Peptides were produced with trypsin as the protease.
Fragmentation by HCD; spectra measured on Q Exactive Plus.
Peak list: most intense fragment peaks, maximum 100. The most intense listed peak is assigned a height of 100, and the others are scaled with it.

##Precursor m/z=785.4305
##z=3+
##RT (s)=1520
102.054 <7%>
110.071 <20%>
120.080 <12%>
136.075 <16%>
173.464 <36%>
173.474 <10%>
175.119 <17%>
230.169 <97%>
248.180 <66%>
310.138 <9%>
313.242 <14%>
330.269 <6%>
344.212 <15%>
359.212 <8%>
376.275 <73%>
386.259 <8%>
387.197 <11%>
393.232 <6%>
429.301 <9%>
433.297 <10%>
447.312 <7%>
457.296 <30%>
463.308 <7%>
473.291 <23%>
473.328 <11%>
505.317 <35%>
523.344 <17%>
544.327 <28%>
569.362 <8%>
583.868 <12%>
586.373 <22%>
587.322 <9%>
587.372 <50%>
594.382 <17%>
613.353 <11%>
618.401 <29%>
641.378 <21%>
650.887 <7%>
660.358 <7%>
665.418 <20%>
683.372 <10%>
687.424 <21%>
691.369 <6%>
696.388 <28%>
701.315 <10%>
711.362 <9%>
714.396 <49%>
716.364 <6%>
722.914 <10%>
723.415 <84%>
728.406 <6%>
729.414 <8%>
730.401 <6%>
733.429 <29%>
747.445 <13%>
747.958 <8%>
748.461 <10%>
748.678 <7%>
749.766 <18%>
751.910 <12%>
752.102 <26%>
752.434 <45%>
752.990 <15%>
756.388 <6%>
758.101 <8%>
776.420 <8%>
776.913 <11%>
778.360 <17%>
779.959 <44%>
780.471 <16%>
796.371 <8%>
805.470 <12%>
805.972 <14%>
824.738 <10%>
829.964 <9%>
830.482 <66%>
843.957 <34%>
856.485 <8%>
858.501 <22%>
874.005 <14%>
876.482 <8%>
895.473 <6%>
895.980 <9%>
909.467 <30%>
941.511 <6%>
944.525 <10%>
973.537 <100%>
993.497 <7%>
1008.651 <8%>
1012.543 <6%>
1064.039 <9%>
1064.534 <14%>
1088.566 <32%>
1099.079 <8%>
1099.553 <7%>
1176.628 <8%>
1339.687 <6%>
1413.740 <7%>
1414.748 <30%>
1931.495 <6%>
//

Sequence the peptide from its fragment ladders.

The precursor has m/z 785.4305 and charge 3+, which gives a neutral mass of 2353.270 Da.

y ladder, read from the C-terminal end, beginning with water plus a proton (19.018):
y1 376.275: +357.257 = K(+229.16)
y2 505.317: +129.042 = E
y3 618.401: +113.084 = L/I
y4 747.445: +129.044 = E
y5 876.482: +129.037 = E
y6 973.537: +97.055 = P
y7 1088.566: +115.029 = D
Subtract the last y ion from the whole peptide (MH+): 1265.71 = an unassigned stretch

b series, reading in from the N-terminus, initial value a proton (1.007):
b1 344.212: +343.205 = N with the terminal +229.16
b2 457.296: +113.084 = L/I
b3 544.327: +87.031 = S
b(n) 796.371: +252.044 = an unassigned stretch

Across the two ladders, b 796.371 to the complement of y 1088.566: 470.35 = a gap that may be K(+229.16) + L/I (this step gives no order)

Combined: (+229.16)-NLS{252.044}{470.35}DPEELEK(+229.16). These steps give only the mass of each gap. L stands for leucine or isoleucine, which have the same mass.

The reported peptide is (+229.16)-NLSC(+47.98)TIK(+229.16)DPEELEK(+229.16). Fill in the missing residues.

252.044 = C(+47.98)T (calculated 252.042)
470.35 = IK(+229.16) (calculated 470.342)
Its calculated mass is 2353.266 Da, and the precursor gives 2353.270.

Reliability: 0.90
Fragment annotation: y1 at 376.28 | y2 at 505.32 | y3 at 618.40 | y4 at 747.45 | y5 at 876.48 | y6 at 973.54 | y7 at 1088.57 | y8^2 at 723.42 | y9^2 at 779.96 | y10^2 at 830.48 | b1 at 344.21 | b2 at 457.30 | b3 at 544.33 | b5 at 796.37 | b8^2 at 691.37 | b5-18 at 778.36 | a2 at 429.30 | int(IK(+229.16)D) at 586.37 | int(TIK(+229.16)D) at 687.42 | imm. E at 102.05 | intact tag at 230.17